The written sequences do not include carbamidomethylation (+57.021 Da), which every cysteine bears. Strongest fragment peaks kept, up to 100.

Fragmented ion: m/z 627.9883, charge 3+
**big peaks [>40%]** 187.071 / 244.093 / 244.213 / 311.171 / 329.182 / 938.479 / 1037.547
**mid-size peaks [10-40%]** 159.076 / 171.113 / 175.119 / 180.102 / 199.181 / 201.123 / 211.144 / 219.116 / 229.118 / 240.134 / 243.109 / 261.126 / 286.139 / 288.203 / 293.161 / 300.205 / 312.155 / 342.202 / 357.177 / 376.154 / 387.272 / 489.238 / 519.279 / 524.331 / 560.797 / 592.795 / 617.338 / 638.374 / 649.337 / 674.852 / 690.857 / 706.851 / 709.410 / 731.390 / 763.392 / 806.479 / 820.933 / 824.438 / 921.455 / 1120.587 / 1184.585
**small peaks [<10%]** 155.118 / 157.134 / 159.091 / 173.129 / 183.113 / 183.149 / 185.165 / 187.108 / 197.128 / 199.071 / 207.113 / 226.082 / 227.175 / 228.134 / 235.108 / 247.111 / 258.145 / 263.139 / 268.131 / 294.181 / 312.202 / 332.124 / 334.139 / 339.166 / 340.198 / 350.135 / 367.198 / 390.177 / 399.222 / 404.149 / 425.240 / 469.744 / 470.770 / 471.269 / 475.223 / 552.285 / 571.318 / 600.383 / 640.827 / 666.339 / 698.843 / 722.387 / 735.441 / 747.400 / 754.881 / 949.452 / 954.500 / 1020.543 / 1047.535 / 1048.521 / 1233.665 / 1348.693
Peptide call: ADGIIDLM[Oxidation]VNDANHVLR
How sure: confident
Alternative assignments: none found
Chemical formula: C79H132N24O27S
Mass error: +0.9 ppm
Intensity explained: 67%
Backbone bonds with an ion: 15 of 16
Organism: Entamoeba histolytica
Order taken from the database: A1-D2
Assigned peaks: 159.076 = a2+ | 171.113 = int GI | 175.119 = y1+ | 187.071 = b2+ | 199.181 = int II-CO | 201.123 = int ID-CO | 219.116 = int M[Oxidation]V-CO | 226.082 = b3-H2O+ | 227.175 = int II | 229.118 = int ID | 244.093 = b3+ | 247.111 = int M[Oxidation]V | 261.126 = int LM[Oxidation] | 286.139 = int DGI | 288.203 = y2+ | 329.182 = a4+ | 339.166 = b4-H2O+ | 342.202 = int IID | 357.177 = b4+ | 376.154 = int DLM[Oxidation] | 387.272 = y3+ | 399.222 = int DGII | 469.744 = y8++ | 475.223 = int DLM[Oxidation]V | 489.238 = int IDLM[Oxidation] | 519.279 = y9++ | 524.331 = y4+ | 560.797 = y10-CH4SO++ | 592.795 = y10++ | 617.338 = y11-CH4SO++ | 638.374 = y5+ | 640.827 = y11-NH3++ | 649.337 = y11++ | 674.852 = y12-CH4SO++ | 706.851 = y12++ | 709.410 = y6+ | 731.390 = y13-CH4SO++ | 754.881 = y13-NH3++ | 763.392 = y13++ | 824.438 = y7+ | 921.455 = y8-NH3+ | 938.479 = y8+ | 1037.547 = y9+ | 1120.587 = y10-CH4SO+ | 1184.585 = y10+ | 1233.665 = y11-CH4SO+ | 1348.693 = y12-CH4SO+

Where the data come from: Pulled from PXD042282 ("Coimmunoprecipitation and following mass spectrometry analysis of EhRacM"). Origin (species): Entamoeba histolytica HM-1:IMSS. Sample conditions: strain: HM-1:IMSS; material: trophozoites; genotype: HA-EhRacM overexpression; treatment: DSP crosslinking; medium: BIS medium; extract: anti-HA co-immunoprecipitation eluate. Protease used: trypsin. Source instrument: Orbitrap Fusion Lumos.